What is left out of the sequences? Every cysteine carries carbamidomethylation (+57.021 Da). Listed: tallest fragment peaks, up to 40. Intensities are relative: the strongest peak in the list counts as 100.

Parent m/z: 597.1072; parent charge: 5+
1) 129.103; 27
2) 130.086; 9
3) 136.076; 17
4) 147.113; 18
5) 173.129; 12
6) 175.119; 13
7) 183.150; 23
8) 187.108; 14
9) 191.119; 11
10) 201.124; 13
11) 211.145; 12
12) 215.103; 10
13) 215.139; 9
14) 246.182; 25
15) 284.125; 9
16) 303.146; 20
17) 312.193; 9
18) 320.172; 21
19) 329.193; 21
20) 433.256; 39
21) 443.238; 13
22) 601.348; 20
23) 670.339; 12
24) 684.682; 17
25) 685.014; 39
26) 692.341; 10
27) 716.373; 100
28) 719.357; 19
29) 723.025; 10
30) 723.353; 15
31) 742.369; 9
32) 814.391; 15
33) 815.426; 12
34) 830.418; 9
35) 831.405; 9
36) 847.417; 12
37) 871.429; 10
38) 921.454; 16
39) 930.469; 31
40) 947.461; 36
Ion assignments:
136.076	immonium Y
173.129	SL-CO internal
175.119	y1
183.150	IP-CO internal
187.108	DV-CO internal
201.124	SL internal
211.145	IP internal
215.103	DV internal
215.139	LT internal
284.125	PAD internal
303.146	b2-NH3
312.193	PLT internal
320.172	b2
329.193	y3
433.256	b3
443.238	y4
601.348	b5
716.373	b6
814.391	y16++
921.454	y18++
930.469	b8
Proposed peptide: YRIPADVDPLTITSSLSSDGVLTVNGPR with a potassium ion in place of a proton (+37.956 Da); the site is not settled (prob. 40%)
Observed mass: 2980.500 Da

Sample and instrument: Sample from Homo sapiens. The sample: material: lens fiber cells; extract: urea-soluble fraction. The enzyme used for digestion was trypsin. Instrument and fragmentation method: Q Exactive, HCD.